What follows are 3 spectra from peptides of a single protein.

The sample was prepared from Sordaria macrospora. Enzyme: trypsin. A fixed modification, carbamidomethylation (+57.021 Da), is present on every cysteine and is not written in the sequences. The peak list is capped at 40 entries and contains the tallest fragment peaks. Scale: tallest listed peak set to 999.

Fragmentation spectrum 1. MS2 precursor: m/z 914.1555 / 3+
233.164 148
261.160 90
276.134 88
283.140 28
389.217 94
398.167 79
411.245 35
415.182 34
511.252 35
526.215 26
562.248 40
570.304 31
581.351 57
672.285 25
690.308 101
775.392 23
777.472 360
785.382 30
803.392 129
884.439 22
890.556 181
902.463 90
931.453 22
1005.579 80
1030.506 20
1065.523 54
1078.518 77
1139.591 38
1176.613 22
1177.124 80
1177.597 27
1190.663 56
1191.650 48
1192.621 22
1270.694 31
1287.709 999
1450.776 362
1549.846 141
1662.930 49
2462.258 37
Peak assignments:
- y12, 1287.709
- y13, 1450.776
- y7, 777.472
- y8, 890.556
- a2, 233.164
- y14, 1549.846
- b7, 803.392
- internal PTSEFQ, 690.308
- b3, 389.217
- b2, 261.160
- internal FQ, 276.134
- y9, 1005.579
- internal PGQD, 398.167
- b9, 1078.518
- y5, 581.351
- y11, 1190.663
- y15, 1662.930
- internal PTSEF, 562.248
- y22-H2O, 2462.258
- internal PGQDL, 511.252
- y3, 411.245
- internal PTSE, 415.182
- y12-NH3, 1270.694
- b7-H2O, 785.382
- internal PGQ, 283.140
- a7, 775.392
- y21^2, 1176.613
Peptide candidates:
- IFQPTSEFQIVYPGQDLPVGLHVR	0.99

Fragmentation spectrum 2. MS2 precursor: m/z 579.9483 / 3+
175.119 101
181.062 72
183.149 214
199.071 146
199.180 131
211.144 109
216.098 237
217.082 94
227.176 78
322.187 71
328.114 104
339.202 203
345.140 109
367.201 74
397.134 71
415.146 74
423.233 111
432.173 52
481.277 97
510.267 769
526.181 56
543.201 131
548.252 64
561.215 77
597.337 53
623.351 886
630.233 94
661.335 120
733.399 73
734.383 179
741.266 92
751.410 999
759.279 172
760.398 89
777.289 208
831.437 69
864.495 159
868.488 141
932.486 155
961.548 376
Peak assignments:
- y6, 751.410
- y5, 623.351
- y4, 510.267
- y8, 961.548
- b2, 216.098
- internal PL-CO, 183.149
- b7, 777.289
- internal PLQ, 339.202
- y6-NH3, 734.383
- b7-H2O, 759.279
- y7, 864.495
- b2-NH3, 199.071
- b5-H2O, 543.201
- y3, 423.233
- internal PL, 211.144
- b3, 345.140
- b3-NH3, 328.114
- y1, 175.119
- y8^2, 481.277
- b6-H2O, 630.233
- internal ES, 217.082
- b5, 561.215
- b4-NH3, 415.146
- y6-H2O^2, 367.201
- y6-H2O, 733.399
- y2, 322.187
- b4, 432.173
Peptide candidates:
- SQESESEPLQISTFR	0.99
Probable second peptide in the scan: ILTAVLEM[Oxidation]PR (2+, m/z 579.83): b2 227.176, y4 548.252, y5 661.335, y6 760.398, y7 831.437, y8 932.486

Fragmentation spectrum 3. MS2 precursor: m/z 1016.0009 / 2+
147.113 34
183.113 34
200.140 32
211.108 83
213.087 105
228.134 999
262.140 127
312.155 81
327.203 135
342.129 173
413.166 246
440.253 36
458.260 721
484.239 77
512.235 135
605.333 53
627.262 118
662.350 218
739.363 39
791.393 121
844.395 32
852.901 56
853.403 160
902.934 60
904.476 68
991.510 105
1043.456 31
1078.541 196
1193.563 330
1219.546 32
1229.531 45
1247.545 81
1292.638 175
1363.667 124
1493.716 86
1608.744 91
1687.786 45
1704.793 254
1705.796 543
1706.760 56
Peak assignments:
- b2, 228.134
- y4, 458.260
- y11, 1193.563
- y16, 1704.793
- internal PDEA, 413.166
- y6, 662.350
- y10, 1078.541
- y12, 1292.638
- internal PDE, 342.129
- b3, 327.203
- internal PDEAV, 512.235
- y2, 262.140
- y13, 1363.667
- y7, 791.393
- internal PDEAVD, 627.262
- internal PD, 213.087
- y9, 991.510
- b2-NH3, 211.108
- internal VPD, 312.155
- y8, 904.476
- y16^2, 852.901
- y5, 605.333
- b7, 739.363
- y4-H2O, 440.253
- y1, 147.113
- a2, 200.140
- y16-NH3^2, 844.395
Peptide candidates:
- INVPDEAVDSSLEGFPVDK	0.99

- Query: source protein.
  Nucleotide exchange factor SIL1 (SMACR_00245, A0A8S9A4W4).

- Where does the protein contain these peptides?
  IFQPTSEFQIVYPGQDLPVGLHVR (57-80), INVPDEAVDSSLEGFPVDK (92-110), SQESESEPLQISTFR (286-300).

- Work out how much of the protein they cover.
  12% of the sequence (58 out of 483 residues).